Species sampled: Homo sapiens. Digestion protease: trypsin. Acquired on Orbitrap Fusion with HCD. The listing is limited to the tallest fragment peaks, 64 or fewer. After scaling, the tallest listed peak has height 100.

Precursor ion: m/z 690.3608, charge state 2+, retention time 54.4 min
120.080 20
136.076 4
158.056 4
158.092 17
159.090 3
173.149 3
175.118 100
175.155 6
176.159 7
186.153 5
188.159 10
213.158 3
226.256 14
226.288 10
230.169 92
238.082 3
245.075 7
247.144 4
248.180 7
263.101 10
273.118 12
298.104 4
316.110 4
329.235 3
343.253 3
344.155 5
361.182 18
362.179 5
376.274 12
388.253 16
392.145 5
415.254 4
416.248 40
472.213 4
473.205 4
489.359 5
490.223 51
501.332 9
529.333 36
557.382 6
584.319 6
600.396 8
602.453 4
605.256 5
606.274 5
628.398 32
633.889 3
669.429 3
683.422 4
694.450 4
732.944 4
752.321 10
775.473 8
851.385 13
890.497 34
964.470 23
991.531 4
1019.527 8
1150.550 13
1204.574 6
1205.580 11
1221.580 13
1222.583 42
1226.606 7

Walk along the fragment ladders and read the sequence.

Charge 2+ and m/z 690.3608 put the neutral mass of the precursor at 1378.707 Da.

y ions in order from the C-terminus, measured from water plus a proton (19.018):
y1 175.118: +156.100 = R
y? 361.182: +186.064 = a gap that could be W, or A + D, or E + G
y? 490.223: +129.041 = E
y? 605.256: +115.033 = D
y? 752.321: +147.065 = F
y? 851.385: +99.064 = V
y? 964.470: +113.085 = L/I
Last y -> MH+ (whole peptide): 415.24 = W with the terminal +229.16

Starting from a proton (1.007), the b series reads from the N-terminus:
b1 416.248: +415.241 = W with the terminal +229.16
b2 529.333: +113.085 = L/I
b3 628.398: +99.065 = V
b4 775.473: +147.075 = F
b5 890.497: +115.024 = D
b6 1019.527: +129.030 = E
Delta mass, final b ion to full peptide (MH+ minus water): 342.18 = a gap that could be R + W

Combined: [TMT6plex]-WLVFDE[gap 186.064]R. These steps give only the mass of each gap. Each L may be isoleucine.

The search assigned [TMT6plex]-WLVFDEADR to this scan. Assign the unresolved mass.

AD weighs 186.064, for the gap of 186.064.
Total: 1378.708 Da calculated, 1378.707 Da from the precursor.

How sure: almost certain, 99%
Annotation: {"y1": 175.118, "y3": 361.182, "y4": 490.223, "y5": 605.256, "y6": 752.321, "y7": 851.385, "y8": 964.470, "b1": 416.248, "b2": 529.333, "b3": 628.398, "b4": 775.473, "b5": 890.497, "b6": 1019.527, "y1-NH3": 158.092, "y2-NH3": 273.118, "y3-NH3": 344.155, "y4-H2O": 472.213, "a1": 388.253, "a2": 501.332, "a3": 600.396, "int. LV": 213.158, "int. DE": 245.075, "int. VF": 247.144, "int. FD": 263.101, "int. DEA-H2O": 298.104, "int. DEA": 316.110, "int. FDE": 392.145, "imm F": 120.080, "imm W": 159.090, "cleaved tag": 230.169}